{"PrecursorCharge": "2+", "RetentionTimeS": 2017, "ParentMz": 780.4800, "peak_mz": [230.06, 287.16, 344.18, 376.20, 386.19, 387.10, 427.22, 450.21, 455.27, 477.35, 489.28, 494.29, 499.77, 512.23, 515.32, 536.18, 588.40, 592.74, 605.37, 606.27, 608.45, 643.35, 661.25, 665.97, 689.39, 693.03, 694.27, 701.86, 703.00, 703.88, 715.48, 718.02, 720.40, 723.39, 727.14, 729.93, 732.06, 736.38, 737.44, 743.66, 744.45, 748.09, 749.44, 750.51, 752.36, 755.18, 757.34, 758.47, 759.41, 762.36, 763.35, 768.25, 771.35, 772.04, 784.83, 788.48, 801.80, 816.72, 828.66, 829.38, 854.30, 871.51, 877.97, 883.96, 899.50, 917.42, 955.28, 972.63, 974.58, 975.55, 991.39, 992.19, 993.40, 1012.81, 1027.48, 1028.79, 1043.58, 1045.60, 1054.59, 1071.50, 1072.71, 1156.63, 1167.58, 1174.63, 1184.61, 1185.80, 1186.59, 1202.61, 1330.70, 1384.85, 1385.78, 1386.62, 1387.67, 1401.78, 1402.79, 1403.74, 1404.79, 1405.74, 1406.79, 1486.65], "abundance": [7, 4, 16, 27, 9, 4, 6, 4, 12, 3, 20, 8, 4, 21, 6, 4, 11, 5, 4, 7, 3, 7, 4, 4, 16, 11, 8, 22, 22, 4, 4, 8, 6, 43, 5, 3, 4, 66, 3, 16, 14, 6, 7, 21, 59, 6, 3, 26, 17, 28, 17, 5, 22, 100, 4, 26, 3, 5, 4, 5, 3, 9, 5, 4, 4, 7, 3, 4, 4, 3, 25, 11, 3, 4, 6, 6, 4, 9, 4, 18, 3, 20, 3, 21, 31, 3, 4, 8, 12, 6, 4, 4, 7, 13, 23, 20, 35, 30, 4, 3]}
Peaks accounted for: {"y1 +K(tmt)": 376.20, "y2 +L": 489.28, "y3 +V": 588.40, "y4 +T": 689.39, "y5 +V": 788.48, "y7 +QE": 1045.60, "y8 +E": 1174.63, "b1 +(tmt)-R": 386.19, "b2 +E": 515.32, "b3 +Q": 643.35, "b5 +EV": 871.51, "b7 +TV": 1071.50, "b8 +L": 1184.61, "y6-H2O": 899.50, "y7-H2O": 1027.48, "b5-NH3": 854.30, "b7-NH3": 1054.59, "b8-NH3": 1167.58, "a7": 1043.58, "y8-H2O or a8": 1156.63, "parent-H2O++": 771.35, "b8 13C": 1185.80}
Potential peptides:
- (tmt)-REQEVTVLK(tmt)	99%
Molecular formula: C63[13C]8H124N16[15N]2O20
Monoisotopic mass: 1558.9448 Da
Error: +0.4 ppm
Matched intensity: 23%
Bond coverage: 8 of 8
Protein: Myosin-11 (MYH11, P35749)
Location: 1172-1180
Taxon: Homo sapiens

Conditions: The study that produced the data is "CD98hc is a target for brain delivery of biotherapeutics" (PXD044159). Taxon: Homo sapiens. Protease used: trypsin. Acquisition details: instrument Orbitrap Fusion, fragmentation CID. MS2 resolution: low (0.5 m/z tolerance).